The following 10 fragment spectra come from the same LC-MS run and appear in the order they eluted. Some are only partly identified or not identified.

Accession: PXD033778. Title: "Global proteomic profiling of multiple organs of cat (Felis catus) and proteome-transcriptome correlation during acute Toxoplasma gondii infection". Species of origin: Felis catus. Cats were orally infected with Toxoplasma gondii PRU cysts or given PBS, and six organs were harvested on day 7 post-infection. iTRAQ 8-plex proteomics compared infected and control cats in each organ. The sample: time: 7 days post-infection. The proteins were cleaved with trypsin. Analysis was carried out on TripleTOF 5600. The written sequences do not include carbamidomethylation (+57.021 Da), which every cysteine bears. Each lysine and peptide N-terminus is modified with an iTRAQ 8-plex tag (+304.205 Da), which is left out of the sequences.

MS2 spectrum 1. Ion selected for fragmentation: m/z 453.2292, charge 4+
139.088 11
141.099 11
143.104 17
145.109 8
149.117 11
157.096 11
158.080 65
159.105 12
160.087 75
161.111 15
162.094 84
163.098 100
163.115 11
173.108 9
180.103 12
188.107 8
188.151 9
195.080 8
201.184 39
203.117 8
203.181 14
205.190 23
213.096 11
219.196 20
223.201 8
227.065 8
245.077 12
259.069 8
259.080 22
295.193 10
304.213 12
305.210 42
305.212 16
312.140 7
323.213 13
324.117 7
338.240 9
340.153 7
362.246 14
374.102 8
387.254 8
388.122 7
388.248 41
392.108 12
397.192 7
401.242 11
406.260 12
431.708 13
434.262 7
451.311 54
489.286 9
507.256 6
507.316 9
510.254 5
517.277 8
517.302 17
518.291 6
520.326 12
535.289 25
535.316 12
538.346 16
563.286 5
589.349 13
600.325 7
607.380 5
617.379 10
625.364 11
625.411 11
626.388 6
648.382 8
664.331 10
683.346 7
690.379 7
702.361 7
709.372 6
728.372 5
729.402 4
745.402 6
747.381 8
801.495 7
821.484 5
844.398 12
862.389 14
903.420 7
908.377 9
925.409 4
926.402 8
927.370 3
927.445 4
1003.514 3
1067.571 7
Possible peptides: none found

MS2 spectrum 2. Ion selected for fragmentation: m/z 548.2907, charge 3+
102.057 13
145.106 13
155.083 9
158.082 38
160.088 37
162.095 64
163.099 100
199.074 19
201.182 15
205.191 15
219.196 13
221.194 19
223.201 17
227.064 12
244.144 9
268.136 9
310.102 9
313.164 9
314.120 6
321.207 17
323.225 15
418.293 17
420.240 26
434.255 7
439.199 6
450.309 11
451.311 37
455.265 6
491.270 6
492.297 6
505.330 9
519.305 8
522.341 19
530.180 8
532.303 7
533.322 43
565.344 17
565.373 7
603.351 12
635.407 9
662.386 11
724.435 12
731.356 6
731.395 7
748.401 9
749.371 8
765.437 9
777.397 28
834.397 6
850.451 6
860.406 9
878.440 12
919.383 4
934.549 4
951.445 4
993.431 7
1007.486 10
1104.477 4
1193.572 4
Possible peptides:
#1 DLEDTEANK (0.85)
Calculated monoisotopic mass: 1641.8671 Da | Share of listed intensity explained: 22% | Cleavages seen: 7 of 8
Assigned peaks: 451.311 (y1) | 765.437 (y4) | 491.270 (y6²⁺) | 420.240 (b1) | 533.322 (b2) | 777.397 (b4) | 878.440 (b5) | 1007.486 (b6) | 748.401 (y4-NH3) | 505.330 (a2) | 850.451 (a5)

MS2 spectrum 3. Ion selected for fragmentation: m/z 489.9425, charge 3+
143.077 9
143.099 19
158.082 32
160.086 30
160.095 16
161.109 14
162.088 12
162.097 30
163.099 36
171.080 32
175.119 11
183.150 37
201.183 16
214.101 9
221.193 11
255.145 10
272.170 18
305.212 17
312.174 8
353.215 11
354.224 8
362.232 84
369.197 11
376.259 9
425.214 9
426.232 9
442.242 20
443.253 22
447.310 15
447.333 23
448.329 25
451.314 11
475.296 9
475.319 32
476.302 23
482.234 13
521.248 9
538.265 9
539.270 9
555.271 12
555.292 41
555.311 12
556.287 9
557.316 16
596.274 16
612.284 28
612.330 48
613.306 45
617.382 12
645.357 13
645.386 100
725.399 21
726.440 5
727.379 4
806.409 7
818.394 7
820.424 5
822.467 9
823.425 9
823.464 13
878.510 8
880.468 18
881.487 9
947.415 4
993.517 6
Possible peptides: no reliable match

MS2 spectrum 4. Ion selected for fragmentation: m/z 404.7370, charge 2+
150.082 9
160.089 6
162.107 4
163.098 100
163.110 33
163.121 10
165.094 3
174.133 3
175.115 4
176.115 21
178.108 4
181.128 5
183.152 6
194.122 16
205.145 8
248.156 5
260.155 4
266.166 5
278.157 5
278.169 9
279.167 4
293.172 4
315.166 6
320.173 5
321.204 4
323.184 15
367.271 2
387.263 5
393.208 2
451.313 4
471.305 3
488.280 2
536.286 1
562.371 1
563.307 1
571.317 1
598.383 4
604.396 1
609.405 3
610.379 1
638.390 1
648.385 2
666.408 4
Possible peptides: unidentified

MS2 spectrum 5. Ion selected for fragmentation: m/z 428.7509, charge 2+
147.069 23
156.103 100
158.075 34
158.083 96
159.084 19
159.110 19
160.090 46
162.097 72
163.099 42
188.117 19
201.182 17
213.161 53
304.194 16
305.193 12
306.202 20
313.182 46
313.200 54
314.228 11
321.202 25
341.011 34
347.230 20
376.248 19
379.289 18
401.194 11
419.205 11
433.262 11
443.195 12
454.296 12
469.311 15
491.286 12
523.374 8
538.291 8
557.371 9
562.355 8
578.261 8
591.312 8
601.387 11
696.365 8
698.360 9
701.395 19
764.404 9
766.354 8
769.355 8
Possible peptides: unidentified

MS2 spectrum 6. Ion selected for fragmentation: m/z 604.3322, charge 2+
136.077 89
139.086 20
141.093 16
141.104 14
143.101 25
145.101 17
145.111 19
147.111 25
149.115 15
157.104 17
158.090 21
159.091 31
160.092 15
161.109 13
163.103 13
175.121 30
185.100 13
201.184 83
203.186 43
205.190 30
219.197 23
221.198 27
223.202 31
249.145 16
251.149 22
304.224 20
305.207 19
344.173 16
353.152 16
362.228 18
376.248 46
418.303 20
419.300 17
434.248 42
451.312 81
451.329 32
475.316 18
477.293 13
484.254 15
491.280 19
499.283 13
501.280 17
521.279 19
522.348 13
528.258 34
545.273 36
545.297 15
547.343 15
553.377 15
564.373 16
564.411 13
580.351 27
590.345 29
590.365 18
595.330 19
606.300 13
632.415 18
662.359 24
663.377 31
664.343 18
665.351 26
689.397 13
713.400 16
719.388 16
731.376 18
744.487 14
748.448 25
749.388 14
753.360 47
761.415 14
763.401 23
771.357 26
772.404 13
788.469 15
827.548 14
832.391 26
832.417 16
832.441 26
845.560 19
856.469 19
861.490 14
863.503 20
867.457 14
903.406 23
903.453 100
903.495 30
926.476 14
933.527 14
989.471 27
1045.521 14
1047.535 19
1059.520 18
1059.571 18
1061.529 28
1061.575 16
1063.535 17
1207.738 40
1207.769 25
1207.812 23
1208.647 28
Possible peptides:
#1 ATWPSWR (0.40)
Assigned peaks: 175.121 (y1) | 545.273 (y4) | 731.376 (y5) | 832.417 (y6) | 376.248 (b1) | 477.293 (b2) | 663.377 (b3) | 158.090 (y1-NH3) | 344.173 (y2-NH3) | 528.258 (y4-NH3) | 595.330 (prec-H2O²⁺) | 159.091 (W immonium)

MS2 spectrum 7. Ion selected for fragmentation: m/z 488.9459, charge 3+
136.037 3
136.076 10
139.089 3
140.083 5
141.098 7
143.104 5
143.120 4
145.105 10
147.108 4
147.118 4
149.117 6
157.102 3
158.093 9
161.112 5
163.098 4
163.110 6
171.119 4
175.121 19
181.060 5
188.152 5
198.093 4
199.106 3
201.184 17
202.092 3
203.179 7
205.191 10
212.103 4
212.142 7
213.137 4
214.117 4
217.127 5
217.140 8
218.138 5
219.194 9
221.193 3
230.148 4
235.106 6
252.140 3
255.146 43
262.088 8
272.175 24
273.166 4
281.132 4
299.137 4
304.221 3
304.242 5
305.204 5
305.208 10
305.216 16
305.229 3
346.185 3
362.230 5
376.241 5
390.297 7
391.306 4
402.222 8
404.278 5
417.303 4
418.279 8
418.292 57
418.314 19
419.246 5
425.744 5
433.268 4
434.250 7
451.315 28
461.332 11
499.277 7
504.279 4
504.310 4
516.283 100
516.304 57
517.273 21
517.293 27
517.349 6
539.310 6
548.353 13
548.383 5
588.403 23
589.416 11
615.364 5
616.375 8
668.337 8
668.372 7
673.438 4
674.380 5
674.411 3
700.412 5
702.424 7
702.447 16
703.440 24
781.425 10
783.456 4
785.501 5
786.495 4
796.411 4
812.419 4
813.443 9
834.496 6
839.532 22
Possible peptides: none found

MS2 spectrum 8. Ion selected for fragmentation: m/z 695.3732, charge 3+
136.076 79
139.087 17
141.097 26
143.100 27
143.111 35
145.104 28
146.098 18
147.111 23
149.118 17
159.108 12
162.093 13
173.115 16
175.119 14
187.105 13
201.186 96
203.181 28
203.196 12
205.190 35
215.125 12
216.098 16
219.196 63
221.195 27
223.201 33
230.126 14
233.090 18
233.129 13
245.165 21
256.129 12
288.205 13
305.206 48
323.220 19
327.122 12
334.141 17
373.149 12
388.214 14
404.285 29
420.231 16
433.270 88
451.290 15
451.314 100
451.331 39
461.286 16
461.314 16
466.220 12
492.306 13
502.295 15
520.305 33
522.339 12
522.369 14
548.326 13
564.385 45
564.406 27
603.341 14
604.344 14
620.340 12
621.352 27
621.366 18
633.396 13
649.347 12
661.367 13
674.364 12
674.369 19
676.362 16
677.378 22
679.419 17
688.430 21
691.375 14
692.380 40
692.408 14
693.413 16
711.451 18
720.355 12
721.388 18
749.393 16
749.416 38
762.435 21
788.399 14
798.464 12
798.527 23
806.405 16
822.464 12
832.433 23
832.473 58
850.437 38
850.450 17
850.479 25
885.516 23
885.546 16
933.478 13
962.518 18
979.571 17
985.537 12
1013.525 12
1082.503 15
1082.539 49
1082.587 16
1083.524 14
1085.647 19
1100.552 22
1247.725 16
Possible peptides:
#1 QSTAGTYSVSSFLK (0.90)
Calculated monoisotopic mass: 2083.1411 Da | Share of listed intensity explained: 28% | Cleavages seen: 11 of 13
Assigned peaks: 451.314 (y1) | 564.406 (y2) | 885.546 (y5) | 433.270 (b1) | 520.305 (b2) | 621.352 (b3) | 692.380 (b4) | 749.416 (b5) | 850.450 (b6) | 1013.525 (b7) | 1100.552 (b8) | 502.295 (b2-H2O) | 603.341 (b3-H2O) | 674.369 (b4-H2O) | 832.433 (b6-H2O) | 1082.539 (b8-H2O) | 1083.524 (b8-NH3) | 492.306 (a2) | 822.464 (a6) | 136.076 (Y immonium)

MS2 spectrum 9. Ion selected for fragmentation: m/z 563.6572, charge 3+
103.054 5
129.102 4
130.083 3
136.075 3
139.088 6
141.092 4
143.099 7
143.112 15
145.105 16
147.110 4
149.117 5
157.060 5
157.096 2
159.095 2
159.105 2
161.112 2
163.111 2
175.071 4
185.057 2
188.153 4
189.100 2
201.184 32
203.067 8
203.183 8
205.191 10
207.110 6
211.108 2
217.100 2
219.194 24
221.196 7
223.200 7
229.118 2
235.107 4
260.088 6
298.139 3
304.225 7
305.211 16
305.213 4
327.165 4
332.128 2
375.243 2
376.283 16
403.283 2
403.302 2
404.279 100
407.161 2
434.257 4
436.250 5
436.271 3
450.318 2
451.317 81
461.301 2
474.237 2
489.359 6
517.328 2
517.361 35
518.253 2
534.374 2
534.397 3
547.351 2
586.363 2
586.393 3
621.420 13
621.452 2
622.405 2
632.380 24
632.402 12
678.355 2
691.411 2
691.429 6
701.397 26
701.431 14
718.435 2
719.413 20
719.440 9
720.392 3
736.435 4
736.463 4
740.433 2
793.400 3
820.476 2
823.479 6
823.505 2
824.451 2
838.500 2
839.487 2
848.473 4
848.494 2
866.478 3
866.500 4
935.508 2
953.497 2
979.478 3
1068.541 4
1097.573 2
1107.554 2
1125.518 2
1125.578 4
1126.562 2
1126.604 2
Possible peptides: no confident match

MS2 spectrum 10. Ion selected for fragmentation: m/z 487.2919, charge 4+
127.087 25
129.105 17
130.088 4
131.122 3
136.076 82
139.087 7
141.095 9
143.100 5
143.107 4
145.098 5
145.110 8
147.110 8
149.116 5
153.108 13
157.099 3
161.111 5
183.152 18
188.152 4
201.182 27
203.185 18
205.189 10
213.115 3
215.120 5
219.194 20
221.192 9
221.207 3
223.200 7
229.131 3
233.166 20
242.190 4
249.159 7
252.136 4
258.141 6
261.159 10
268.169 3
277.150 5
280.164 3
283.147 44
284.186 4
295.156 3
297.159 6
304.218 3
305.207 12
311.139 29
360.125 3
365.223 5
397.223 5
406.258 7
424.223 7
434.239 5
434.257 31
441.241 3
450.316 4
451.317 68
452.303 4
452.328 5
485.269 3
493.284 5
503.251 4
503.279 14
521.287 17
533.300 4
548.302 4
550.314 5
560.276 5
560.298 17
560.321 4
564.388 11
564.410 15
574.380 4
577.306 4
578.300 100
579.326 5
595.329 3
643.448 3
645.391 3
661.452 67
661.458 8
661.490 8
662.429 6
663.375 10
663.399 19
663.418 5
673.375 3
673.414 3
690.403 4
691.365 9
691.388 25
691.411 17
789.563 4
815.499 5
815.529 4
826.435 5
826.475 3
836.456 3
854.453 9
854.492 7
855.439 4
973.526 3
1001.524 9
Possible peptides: none found